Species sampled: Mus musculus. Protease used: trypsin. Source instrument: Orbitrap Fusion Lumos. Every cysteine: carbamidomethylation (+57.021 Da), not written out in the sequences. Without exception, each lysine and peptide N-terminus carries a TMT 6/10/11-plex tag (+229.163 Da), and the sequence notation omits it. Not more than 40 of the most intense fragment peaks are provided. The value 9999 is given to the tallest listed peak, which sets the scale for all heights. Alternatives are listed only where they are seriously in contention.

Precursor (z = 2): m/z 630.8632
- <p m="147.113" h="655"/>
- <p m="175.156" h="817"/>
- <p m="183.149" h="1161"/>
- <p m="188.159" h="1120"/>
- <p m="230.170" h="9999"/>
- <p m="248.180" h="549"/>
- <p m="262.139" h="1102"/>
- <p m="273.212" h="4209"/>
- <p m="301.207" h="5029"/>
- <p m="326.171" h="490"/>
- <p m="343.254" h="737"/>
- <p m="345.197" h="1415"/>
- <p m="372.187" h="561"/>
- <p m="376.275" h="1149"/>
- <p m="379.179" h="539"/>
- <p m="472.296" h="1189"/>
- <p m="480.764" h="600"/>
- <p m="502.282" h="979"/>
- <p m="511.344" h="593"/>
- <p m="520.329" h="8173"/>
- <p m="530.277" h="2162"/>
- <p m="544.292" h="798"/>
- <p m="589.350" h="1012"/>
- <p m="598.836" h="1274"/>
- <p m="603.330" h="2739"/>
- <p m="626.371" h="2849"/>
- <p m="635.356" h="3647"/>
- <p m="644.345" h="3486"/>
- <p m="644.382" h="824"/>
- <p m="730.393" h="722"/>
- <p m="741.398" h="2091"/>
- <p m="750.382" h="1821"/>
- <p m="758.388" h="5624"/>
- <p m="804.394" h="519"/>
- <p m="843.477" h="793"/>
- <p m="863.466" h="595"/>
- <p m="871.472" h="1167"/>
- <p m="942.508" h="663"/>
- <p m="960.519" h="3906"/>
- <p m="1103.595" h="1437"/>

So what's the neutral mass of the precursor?
It is 1259.712 Da, since (m/z − 1.00728) × 2 gives that value.

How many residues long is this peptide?
The peptide is 8 residues long.

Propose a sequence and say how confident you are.
APIDN(+0.98)GSK [near certain, 99%]

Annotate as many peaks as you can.
230.170 tag ion, 273.212 a1, 301.207 b1, 326.171 internal-PID, 376.275 y1, 480.764 y7^2, 511.344 b3, 520.329 y3, 626.371 b4, 635.356 y4, 741.398 b5, 750.382 y5, 863.466 y6, 942.508 y7-H2O, 960.519 y7

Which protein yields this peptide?
Fibronectin type III domain-containing protein 3B (Fndc3b, Q6NWW9), residues 404 to 411.

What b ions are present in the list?
b1, b3, b4 and b5.

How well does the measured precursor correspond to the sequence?
From the calculated m/z, 630.8636, an error of -0.7 ppm follows.

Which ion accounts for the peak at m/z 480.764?
The ion at m/z 480.764 is y7^2, corresponding to the last 7 residues (PIDNGSK), charge 2+.